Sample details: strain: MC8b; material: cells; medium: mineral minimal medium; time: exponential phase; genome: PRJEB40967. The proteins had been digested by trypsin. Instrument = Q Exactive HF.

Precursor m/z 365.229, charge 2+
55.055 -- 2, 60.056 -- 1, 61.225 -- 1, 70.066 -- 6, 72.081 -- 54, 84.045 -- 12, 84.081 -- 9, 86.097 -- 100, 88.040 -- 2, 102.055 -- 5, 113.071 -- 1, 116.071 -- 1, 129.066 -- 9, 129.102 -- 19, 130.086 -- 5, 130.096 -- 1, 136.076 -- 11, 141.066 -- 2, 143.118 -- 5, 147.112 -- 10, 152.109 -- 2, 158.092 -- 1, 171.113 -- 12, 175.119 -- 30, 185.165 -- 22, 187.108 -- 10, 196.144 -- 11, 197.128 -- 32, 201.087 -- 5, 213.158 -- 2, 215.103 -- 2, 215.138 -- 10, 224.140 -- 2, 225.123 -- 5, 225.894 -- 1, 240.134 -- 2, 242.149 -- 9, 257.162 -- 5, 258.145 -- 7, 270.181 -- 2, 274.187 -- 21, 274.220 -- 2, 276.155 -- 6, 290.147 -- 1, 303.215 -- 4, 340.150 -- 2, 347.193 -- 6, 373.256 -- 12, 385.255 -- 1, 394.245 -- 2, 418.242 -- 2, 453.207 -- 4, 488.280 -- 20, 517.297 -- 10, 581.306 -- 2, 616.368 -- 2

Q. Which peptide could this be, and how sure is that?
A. LVGLAEK
Probability: 98%
Lower-ranked matches: nothing close

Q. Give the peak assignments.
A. immonium V 72.081; immonium E-H2O 84.045; immonium K-NH3 84.081; immonium L/I 86.097; immonium E 102.055; y1-H2O 129.102; y1-NH3 130.086; int GL-CO 143.118; y1 147.112; int GL 171.113; a2 185.165; int AE 201.087; b2 213.158; int GLA 242.149; y2-H2O 258.145; b3 270.181; y2 276.155; y3 347.193; y5 517.297; y6 616.368

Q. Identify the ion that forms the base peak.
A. m/z 86.097 is immonium L/I: the immonium ion of leucine or isoleucine.

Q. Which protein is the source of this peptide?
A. Dihydroorotase (SAMN04488557_2139, A0A1I7NGT0, Hyphomicrobium facile), residues 220 to 226; the same sequence is also encoded elsewhere (other genes: 1).

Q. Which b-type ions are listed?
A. b2 and b3.